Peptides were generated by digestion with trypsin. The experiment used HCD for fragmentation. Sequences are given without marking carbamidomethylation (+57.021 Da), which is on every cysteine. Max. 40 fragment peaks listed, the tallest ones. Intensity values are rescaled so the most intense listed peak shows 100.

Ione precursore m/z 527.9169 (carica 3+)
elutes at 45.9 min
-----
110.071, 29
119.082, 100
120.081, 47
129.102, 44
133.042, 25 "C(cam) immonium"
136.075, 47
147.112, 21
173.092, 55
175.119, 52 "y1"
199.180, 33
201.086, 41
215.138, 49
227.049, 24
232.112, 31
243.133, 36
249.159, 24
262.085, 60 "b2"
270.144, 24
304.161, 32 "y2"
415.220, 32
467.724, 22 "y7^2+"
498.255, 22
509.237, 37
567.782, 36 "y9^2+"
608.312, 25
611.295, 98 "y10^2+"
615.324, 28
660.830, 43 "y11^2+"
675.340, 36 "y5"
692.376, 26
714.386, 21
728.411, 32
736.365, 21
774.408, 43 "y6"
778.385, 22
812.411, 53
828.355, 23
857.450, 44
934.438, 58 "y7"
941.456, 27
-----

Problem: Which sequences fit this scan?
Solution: TCVSSLCVNKEER
Certainty: almost certain, 99%

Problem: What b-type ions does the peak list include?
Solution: b2.